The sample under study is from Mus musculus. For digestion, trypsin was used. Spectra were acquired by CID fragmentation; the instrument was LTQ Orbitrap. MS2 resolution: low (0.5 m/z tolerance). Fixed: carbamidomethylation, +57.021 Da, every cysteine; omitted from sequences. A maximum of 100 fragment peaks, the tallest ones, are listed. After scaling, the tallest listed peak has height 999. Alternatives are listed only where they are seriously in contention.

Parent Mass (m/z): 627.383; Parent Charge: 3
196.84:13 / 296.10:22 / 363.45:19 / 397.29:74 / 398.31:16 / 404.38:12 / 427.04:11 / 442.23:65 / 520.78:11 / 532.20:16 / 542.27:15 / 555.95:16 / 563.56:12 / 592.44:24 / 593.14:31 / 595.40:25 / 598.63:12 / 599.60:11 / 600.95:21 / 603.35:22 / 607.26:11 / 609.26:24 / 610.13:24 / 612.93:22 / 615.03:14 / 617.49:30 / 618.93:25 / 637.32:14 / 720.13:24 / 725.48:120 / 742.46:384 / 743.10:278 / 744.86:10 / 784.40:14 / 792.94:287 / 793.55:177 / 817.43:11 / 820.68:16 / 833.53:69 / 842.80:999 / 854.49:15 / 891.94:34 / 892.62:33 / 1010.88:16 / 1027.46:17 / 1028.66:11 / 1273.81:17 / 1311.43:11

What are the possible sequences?
PVVTPLPLPLKPGEPGLR - 99%

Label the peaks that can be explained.
y4 442.23, y7 725.48, y14^2 742.46, y15^2 792.94, y16^2 842.80, y17^2 891.94, b3 296.10, b4 397.29, b14^2 720.13, y16-H2O^2 833.53, b4 isotope 398.31

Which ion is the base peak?
Ion: y16^2. m/z: 842.80. Corresponds to the last 16 residues (VTPLPLPLKPGEPGLR), charge 2+.

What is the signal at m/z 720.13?
m/z 720.13 represents b14^2, namely the first 14 residues (PVVTPLPLPLKPGE), charge 2+.